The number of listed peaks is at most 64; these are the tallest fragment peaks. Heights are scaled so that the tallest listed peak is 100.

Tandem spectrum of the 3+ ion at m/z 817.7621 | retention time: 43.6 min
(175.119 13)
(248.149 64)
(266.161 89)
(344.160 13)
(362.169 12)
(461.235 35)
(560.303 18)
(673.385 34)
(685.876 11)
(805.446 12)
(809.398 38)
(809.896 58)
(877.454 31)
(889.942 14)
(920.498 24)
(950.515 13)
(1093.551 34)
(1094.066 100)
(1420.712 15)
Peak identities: 461.235 is y4, 560.303 is y5, 673.385 is y6, 1420.712 is y13, 877.454 is y16 2+, 1093.551 is y20 2+, 266.161 is b2, 889.942 is b16 2+, 248.149 is b2-H2O, 344.160 is internal PTY-H2O, 362.169 is internal PTY
Putative peptide: HKPTYAPHVDTGDFVIIVNAEK
Conf.: 90%
Runners-up: none
PTMs: none | Molecular formula: C112H171N29O33 | Theoretical neutral mass: 2450.2594 Da | Explained intensity: 57% | Backbone bonds with an ion: 6 of 21 | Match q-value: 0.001 | Precursor neutral mass: 2450.264 Da | Stretches of unproven order: H1-K2, P3-A6, P7-V9, D10-I16, N19-K22

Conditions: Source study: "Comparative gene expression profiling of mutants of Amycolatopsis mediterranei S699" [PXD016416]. Source organism: Amycolatopsis mediterranei S699. Sample details: material: cells. Digestion protease: trypsin. The experiment used Q Exactive as its mass spectrometer.